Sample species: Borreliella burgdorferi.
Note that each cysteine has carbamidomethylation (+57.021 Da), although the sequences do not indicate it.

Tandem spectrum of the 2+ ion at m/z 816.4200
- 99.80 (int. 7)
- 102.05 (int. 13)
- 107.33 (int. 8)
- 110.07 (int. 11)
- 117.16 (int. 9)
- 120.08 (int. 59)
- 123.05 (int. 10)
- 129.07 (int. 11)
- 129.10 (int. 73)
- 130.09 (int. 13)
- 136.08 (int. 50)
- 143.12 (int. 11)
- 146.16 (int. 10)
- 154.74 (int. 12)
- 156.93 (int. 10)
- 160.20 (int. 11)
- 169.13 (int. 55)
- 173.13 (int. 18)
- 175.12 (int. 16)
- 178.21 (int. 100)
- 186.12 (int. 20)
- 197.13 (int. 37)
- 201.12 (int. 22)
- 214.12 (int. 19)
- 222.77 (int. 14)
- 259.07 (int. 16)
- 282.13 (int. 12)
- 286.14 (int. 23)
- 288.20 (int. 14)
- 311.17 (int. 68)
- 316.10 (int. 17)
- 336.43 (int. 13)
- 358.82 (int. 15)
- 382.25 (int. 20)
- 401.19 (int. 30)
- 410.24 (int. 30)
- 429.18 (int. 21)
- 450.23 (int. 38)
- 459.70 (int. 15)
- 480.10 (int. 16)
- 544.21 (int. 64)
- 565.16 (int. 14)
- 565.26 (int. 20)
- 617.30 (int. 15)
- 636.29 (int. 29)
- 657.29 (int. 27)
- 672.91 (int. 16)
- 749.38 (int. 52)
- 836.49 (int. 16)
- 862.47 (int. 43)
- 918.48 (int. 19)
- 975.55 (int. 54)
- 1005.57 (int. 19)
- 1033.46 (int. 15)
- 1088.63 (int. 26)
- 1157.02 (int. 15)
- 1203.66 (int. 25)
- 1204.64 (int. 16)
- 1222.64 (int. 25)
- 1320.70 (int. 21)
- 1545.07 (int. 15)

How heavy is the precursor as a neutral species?
M = (m/z − 1.00728) × 2 = 1630.825 Da.

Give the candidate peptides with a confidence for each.
[Gln->pyro-Glu]-QM[Oxidation]GLDILLLADSTSR
Posterior probability: 99%

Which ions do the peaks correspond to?
175.12,y1
450.23,y4
565.26,y5
636.29,y6
749.38,y7
862.47,y8
975.55,y9
1088.63,y10
1203.66,y11
259.07,b2
316.10,b3
429.18,b4
544.21,b5
657.29,b6
401.19,a4
286.14,GLD internal
1204.64,y11 13C